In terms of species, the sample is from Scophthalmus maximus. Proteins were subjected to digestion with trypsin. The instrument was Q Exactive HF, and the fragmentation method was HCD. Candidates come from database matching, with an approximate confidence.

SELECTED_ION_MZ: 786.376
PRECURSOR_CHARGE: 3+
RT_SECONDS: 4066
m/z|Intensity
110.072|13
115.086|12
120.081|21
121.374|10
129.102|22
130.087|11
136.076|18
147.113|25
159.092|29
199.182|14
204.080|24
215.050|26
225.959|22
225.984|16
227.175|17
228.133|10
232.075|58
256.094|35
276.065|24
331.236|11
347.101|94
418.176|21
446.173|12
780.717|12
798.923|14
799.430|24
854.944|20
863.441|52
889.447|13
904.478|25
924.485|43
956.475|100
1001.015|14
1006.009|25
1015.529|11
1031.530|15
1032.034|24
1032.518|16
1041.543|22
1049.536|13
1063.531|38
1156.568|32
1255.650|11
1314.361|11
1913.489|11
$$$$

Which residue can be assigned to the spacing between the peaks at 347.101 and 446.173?
The peaks are 99.072 apart, matching valine (V) with residue mass 99.068.

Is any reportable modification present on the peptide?
Yes. Reportable: carbamidomethylation on C2 and oxidation on M16.

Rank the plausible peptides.
AC[+57.0215]DVWEDILVDHPTDM[+15.9949]LALK
How sure: very strong, 99%
Alternative assignments: -

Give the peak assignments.
110.072 [Imm-H] | 129.102 [y1-H2O] | 130.087 [y1-NH3] | 147.113 [y1] | 159.092 [Imm-W] | 199.182 [internal-IL-CO] | 204.080 [a2] | 227.175 [internal-IL] | 232.075 [b2] | 276.065 [internal-C[+57.0215]D] | 331.236 [y3] | 347.101 [b3] | 418.176 [a4] | 446.173 [b4] | 798.923 [y14 2+] | 799.430 [y14 2+ isotope] | 863.441 [y15 2+] | 904.478 [y8] | 924.485 [y16-CH4SO 2+] | 956.475 [y16 2+] | 1006.009 [y17 2+] | 1031.530 [y18-CH4SO 2+] | 1032.034 [y18-CH4SO 2+ isotope] | 1041.543 [y9] | 1063.531 [y18 2+] | 1156.568 [y10] | 1255.650 [y11]

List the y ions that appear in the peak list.
y1, y3, y8, y9, y10, y11, y14, y15, y16, y17 and y18.